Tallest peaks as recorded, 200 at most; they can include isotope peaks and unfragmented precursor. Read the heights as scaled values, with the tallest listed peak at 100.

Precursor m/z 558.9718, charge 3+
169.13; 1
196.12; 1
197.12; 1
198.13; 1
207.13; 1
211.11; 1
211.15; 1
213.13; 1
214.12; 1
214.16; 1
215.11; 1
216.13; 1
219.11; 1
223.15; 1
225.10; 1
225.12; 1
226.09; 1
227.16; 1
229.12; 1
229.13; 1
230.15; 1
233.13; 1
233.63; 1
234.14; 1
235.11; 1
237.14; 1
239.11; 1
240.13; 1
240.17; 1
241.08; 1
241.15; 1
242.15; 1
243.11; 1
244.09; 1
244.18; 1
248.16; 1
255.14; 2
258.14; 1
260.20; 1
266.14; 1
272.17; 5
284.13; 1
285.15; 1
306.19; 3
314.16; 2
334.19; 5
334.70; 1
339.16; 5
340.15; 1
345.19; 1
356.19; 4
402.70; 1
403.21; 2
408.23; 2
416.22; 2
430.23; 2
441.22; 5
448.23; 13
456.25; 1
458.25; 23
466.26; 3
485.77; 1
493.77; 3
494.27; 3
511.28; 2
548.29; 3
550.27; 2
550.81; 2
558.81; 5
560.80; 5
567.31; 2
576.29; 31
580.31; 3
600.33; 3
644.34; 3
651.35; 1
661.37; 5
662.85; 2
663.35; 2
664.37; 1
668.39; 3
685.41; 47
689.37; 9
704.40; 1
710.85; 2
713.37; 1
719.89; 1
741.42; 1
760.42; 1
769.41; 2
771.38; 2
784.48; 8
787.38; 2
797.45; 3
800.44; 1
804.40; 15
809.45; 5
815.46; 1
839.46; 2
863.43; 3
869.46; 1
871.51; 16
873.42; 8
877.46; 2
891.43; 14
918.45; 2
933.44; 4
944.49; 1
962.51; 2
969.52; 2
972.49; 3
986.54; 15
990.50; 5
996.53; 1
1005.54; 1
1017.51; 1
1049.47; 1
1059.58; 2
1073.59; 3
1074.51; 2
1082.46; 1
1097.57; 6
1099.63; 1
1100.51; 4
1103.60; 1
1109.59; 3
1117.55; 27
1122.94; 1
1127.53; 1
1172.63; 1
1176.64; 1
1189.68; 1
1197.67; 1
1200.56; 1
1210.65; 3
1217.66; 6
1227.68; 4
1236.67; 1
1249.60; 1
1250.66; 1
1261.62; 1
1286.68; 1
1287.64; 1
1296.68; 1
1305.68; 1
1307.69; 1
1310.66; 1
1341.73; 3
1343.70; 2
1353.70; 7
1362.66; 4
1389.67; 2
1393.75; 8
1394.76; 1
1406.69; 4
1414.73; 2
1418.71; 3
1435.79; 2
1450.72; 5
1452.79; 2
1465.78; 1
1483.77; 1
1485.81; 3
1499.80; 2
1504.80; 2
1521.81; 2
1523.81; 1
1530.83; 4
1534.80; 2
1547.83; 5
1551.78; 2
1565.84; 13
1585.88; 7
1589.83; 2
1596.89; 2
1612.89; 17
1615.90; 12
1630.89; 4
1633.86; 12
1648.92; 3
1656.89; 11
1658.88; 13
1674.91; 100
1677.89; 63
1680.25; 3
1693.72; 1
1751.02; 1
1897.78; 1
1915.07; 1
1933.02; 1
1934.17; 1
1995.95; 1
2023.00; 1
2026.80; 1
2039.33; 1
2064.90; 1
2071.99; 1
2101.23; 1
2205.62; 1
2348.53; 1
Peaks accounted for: 272.17 -> y2+ +PR | 458.25 -> y3+ +W | 685.41 -> y5+ +KV | 784.48 -> y6+ +V | 871.51 -> y7+ +S | 986.54 -> y8+ +D | 493.77 -> y8++ | 1099.63 -> y9+ +I | 1227.68 -> y10+ +Q | 1341.73 -> y11+ +N | 334.19 -> b3+ +HT[Dehydrated]L | 448.23 -> b4+ +N | 576.29 -> b5+ +Q | 689.37 -> b6+ +I | 345.19 -> b6++ | 804.40 -> b7+ +D | 402.70 -> b7++ | 891.43 -> b8+ +S | 990.50 -> b9+ +V | 1217.66 -> b11+ +KV | 255.14 -> y2-NH3+ | 441.22 -> y3-NH3+ | 668.39 -> y5-NH3+ | 334.70 -> y5-NH3++ | 969.52 -> y8-NH3+ | 1210.65 -> y10-NH3+ | 662.85 -> y11-NH3++ | 760.42 -> y13-H2O++ | 787.38 -> b7-NH3+ | 873.42 -> b8-H2O+ | 972.49 -> b9-H2O+ | 600.33 -> b11-H2O++ | 1483.77 -> b13-NH3+ | 306.19 -> a3+ | 548.29 -> a5+ | 661.37 -> a6+ | 863.43 -> a8+ | 962.51 -> a9+ | 1674.91 -> p+ | 356.19 -> internal LNQ | 430.23 -> internal DSVK | 494.27 -> y8++ isotope | 663.35 -> y11-NH3++ isotope
Call: HT[Dehydrated]LNQIDSVKVWPR 85% or something unlisted 15%
Modified residues: dehydration on T2; Precursor mass error: -3.9 ppm; Intensity explained: 50%; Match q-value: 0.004; Protein match: Alpha-2-HS-glycoprotein (AHSG, P12763); Location: 58-71; Precursor neutral mass: 1673.894 Da

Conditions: Species sampled: Homo sapiens. The sample: strain: Caco-2; material: cells. The digestion used trypsin. Acquired on Q Exactive. Note that fragments of known charge are reported as if singly charged.